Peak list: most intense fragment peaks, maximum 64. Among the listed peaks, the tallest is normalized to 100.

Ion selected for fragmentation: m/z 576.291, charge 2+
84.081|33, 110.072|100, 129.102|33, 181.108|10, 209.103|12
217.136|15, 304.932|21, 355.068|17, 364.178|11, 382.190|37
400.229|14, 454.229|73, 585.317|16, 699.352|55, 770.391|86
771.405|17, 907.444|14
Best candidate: MLHANGQPAGR
Confidence: very high
Not ruled out: -
Modified residues: none; Monoisotopic mass: 1150.5666 Da; Explained intensity: 78%; Bonds covered: 5 of 10; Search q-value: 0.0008; Neutral mass: 1150.567 Da; Stretches of unproven order: M1-L2, G6-Q7, P8-R11
Peak assignments:
ion	m/z
y4	400.23
y6	585.32
y7	699.35
y8	770.39
y9	907.44
y9 2+	454.23
b3	382.19
b3-H2O	364.18
a2	217.14
HA-CO internal	181.11
HA internal	209.10
imm H	110.07

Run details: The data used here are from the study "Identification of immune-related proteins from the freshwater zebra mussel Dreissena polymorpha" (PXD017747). Source organism: Dreissena polymorpha. The proteins were cleaved with trypsin. Data acquired on Q Exactive HF.